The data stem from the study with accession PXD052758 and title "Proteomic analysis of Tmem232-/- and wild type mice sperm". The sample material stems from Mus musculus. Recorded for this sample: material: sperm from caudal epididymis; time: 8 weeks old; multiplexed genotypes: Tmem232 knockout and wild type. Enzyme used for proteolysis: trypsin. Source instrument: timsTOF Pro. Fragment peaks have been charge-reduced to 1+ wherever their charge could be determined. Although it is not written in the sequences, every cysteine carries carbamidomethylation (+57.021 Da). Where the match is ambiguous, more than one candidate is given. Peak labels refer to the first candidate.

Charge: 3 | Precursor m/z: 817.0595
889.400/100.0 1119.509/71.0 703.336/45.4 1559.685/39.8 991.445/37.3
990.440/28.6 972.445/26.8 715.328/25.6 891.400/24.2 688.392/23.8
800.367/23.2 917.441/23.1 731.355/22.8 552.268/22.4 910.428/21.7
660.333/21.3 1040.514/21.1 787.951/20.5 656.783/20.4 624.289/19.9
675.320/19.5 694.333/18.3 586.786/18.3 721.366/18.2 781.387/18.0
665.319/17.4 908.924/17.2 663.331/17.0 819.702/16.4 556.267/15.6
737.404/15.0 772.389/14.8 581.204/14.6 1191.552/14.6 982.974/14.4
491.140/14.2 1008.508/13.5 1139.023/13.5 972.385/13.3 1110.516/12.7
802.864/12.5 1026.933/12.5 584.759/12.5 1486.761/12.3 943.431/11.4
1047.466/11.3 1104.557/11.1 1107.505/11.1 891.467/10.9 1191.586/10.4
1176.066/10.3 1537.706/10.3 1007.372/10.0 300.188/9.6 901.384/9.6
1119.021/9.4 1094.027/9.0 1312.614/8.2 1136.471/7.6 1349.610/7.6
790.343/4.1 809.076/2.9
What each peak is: 300.188 b(3) | 552.268 y(10)++ | 586.786 b(11)++ | 665.319 b(13)-NH3++ | 703.336 y(6) | 721.366 b(14)-H2O++ | 772.389 b(15)-NH3++ | 889.400 y(8) | 908.924 b(18)-NH3++ | 917.441 b(18)++ | 972.445 y(9)-H2O | 990.440 y(9) | 1040.514 b(10)-H2O | 1110.516 y(21)-NH3++ | 1119.021 y(21)++
Call: VISAQGCKVDNSSLTGESEPQSR (0.90)
Mods: only the fixed ones; Molecular formula: C98H165N31O40S; Calculated mass: 2448.1551 Da; Share of listed intensity explained: 33%; Species: Mus musculus; Observed mass: 2448.157 Da; Order taken from the database: V1-I2, A4-N11, G16-E17, E19-R23